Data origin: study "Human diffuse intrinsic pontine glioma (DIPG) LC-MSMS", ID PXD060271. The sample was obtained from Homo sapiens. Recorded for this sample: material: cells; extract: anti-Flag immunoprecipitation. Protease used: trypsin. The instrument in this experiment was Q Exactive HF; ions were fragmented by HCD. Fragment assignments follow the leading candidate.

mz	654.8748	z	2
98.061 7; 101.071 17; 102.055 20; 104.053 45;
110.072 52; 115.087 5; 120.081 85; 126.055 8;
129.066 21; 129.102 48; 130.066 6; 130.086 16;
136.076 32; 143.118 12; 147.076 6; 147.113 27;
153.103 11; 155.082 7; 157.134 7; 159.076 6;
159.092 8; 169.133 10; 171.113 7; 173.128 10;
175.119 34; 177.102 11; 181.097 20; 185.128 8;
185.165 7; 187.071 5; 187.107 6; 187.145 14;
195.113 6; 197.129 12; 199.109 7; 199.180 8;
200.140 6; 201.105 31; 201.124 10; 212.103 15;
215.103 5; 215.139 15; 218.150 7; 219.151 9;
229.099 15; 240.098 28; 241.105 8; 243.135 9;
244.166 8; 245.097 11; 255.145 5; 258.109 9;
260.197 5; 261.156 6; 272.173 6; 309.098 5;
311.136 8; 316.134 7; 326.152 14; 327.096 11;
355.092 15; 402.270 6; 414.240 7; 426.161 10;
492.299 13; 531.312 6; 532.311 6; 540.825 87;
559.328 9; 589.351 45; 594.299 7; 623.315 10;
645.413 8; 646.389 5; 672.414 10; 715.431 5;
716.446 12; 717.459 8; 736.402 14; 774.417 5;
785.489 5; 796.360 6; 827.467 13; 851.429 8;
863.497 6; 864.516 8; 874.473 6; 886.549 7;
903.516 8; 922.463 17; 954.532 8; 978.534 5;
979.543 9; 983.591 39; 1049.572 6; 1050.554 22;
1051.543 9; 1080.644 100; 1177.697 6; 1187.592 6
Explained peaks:
175.119 → y1 +R
272.173 → y2 +P
559.328 → y5 +STV
672.414 → y6 +L
785.489 → y7 +I
983.591 → y9 +PT
492.299 → y9^2
1080.644 → y10 +P
540.825 → y10^2
1177.697 → y11 +P
589.351 → y11^2
229.099 → b2 +MP
326.152 → b3 +P
255.145 → y2-NH3
532.311 → y10-NH3^2
201.105 → a2
104.053 → imm(M)
Matches:
  MPPPTILSTVPR: 99%
Mods: none | Molecular formula: C59H101N15O16S | Theoretical neutral mass: 1307.7271 Da | Precursor error: +6.0 ppm | Intensity explained: 33% | Bonds covered: 8 of 11 | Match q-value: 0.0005 | From protein: INO80 complex subunit E (INO80E, Q8NBZ0) | Location: 208-219 | Protein's organism: Homo sapiens | Measured neutral mass: 1307.735 Da | Order taken from the database: P4-T5, S8-V10